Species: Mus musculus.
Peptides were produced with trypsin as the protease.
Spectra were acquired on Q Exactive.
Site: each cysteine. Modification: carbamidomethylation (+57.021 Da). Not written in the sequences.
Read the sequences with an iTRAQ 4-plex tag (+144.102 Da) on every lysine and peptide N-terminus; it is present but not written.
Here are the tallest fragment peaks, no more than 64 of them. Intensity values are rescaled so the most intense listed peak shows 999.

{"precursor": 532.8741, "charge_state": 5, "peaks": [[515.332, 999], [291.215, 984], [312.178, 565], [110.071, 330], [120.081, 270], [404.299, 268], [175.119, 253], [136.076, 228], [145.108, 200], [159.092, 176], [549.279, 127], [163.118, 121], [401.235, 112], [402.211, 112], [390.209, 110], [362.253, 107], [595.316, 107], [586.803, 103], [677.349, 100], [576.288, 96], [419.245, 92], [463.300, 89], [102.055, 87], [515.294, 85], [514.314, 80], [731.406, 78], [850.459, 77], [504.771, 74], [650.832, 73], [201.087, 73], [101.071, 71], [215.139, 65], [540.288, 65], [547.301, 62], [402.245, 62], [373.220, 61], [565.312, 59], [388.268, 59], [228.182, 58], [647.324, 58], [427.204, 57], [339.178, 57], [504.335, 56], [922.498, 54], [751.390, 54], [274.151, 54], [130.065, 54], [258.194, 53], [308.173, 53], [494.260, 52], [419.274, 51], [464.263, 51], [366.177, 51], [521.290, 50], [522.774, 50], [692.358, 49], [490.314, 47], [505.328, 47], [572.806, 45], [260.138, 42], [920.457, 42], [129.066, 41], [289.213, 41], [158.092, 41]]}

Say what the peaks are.
  175.119 y1
  312.178 y2
  427.204 y3
  540.288 y4
  677.349 y5
  339.178 y5^2
  308.173 b1
  464.263 b3
  565.312 b4
  751.390 b5
  850.459 b6
  494.260 b7^2
  522.774 b8^2
  586.803 b9^2
  650.832 b10^2
  158.092 y1-NH3
  547.301 b4-H2O
  366.177 HLN(deam) internal
  101.071 immonium Q
  102.055 immonium E
  110.071 immonium H
  136.076 immonium Y
  159.092 immonium W
  145.108 tag ion

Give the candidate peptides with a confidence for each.
YVGTWVHGQQEGAAELIHLN(deam)HR (prob. 0.99)

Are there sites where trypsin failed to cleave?
Zero missed sites.